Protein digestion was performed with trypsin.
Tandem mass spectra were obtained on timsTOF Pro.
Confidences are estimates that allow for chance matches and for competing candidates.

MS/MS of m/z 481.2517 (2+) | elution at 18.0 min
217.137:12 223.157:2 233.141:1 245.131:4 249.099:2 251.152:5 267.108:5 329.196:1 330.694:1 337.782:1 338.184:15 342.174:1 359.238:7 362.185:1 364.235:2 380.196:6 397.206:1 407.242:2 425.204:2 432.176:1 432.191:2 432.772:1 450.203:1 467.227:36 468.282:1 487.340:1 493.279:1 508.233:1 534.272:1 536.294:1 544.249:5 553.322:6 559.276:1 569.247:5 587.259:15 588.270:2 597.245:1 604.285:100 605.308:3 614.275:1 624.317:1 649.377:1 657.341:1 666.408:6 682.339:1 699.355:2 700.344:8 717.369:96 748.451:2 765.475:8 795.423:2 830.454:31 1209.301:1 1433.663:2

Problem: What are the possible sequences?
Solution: MLLHEYR, 0.99

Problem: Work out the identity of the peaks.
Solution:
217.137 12 a2
223.157 2 int. LH-CO
233.141 1 ?
245.131 4 b2
249.099 2 int. HE-H2O
251.152 5 int. LH
267.108 5 int. HE
329.196 1 ?
330.694 1 ?
337.782 1 ?
338.184 15 y2
342.174 1 ?
359.238 7 ?
362.185 1 int. LHE-H2O
364.235 2 int. LLH
380.196 6 int. LHE
397.206 1 ?
407.242 2 ?
425.204 2 ?
432.176 1 ?
432.191 2 ?
432.772 1 ?
450.203 1 y3-NH3
467.227 36 y3
468.282 1 ?
487.340 1 ?
493.279 1 int. LLHE
508.233 1 ?
534.272 1 ?
536.294 1 ?
544.249 5 ?
553.322 6 ?
559.276 1 ?
569.247 5 ?
587.259 15 y4-NH3
588.270 2 ?
597.245 1 ?
604.285 100 y4
605.308 3 ?
614.275 1 ?
624.317 1 b5
649.377 1 ?
657.341 1 ?
666.408 6 ?
682.339 1 ?
699.355 2 y5-H2O
700.344 8 y5-NH3
717.369 96 y5
748.451 2 ?
765.475 8 ?
795.423 2 ?
830.454 31 y6
1209.301 1 ?
1433.663 2 ?

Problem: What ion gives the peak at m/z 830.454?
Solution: The peak at m/z 830.454 is assigned to y6, which represents the last 6 residues (LLHEYR), charge 1+.

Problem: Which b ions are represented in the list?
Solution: b2 and b5.

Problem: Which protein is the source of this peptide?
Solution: Phosphatidylinositol transfer protein N-terminal domain-containing protein (EDS130_LOCUS4952, A0A813T0H6, Adineta ricciae), residues 1 to 7 (other genes whose proteins hold it: 4).

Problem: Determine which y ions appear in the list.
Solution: y2, y3, y4, y5 and y6.